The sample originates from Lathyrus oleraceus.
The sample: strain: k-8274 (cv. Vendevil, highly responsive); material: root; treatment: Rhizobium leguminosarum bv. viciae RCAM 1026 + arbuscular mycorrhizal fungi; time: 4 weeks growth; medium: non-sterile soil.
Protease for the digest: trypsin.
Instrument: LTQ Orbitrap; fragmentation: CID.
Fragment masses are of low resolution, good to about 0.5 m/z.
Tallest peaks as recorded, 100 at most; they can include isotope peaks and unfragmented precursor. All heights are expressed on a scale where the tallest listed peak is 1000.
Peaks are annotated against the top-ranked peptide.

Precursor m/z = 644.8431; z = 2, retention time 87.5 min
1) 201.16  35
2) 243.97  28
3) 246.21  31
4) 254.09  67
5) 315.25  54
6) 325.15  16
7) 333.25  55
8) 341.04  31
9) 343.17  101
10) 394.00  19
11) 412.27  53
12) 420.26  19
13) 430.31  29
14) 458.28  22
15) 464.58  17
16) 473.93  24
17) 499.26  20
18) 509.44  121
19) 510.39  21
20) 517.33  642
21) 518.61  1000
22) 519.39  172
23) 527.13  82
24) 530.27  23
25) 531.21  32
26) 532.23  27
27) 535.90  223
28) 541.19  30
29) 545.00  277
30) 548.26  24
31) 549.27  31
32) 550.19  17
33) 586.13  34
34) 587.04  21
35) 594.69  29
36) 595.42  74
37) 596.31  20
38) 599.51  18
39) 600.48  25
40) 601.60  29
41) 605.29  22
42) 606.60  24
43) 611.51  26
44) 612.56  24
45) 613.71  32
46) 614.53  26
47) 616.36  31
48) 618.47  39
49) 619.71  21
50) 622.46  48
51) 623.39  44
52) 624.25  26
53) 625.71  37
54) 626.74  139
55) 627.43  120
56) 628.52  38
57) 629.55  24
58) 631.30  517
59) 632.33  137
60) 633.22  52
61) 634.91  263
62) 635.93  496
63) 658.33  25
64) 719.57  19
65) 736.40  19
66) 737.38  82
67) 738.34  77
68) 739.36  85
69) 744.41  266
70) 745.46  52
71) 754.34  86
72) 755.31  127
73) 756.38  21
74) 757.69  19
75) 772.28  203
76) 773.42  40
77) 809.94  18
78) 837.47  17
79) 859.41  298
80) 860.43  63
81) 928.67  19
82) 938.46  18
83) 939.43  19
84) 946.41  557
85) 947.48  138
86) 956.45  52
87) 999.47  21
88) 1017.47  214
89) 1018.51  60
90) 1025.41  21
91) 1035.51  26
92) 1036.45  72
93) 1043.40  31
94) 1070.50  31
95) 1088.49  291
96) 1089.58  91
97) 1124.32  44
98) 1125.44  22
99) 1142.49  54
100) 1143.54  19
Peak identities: [(517.33, "y5+"), (946.41, "y9+"), (631.30, "y6+"), (635.93, "precursor-H2O++"), (859.41, "y8+"), (1088.49, "y11+"), (545.00, "y11++"), (744.41, "y7+"), (535.90, "y11-H2O++"), (1017.47, "y10+"), (772.28, "b8+"), (947.48, "y9+ isotope"), (632.33, "y6+ isotope"), (755.31, "b8-NH3+"), (509.44, "y10++"), (343.17, "b4+"), (1089.58, "y11+ isotope"), (754.34, "b8-H2O+"), (527.13, "b6-H2O+"), (254.09, "b3-H2O+"), (860.43, "y8+ isotope"), (1018.51, "y10+ isotope"), (333.25, "y3+"), (1142.49, "b12+"), (412.27, "b5-H2O+"), (956.45, "b10+"), (745.46, "y7+ isotope"), (773.42, "b8+ isotope"), (201.16, "b2+"), (1043.40, "b11+"), (246.21, "y2+"), (1070.50, "y11-H2O+"), (658.33, "b7+"), (999.47, "y10-H2O+"), (756.38, "b8-NH3+ isotope"), (1025.41, "b11-H2O+"), (499.26, "y5-H2O+"), (939.43, "b10-NH3+"), (1143.54, "b12+ isotope"), (420.26, "y4+"), (325.15, "b4-H2O+")]
Rank 1: VTAASDLNPSSVK
Certainty: almost certain
Precursor mass error: +3.6 ppm
Bond coverage: 11 of 12
Species: Pisum sativum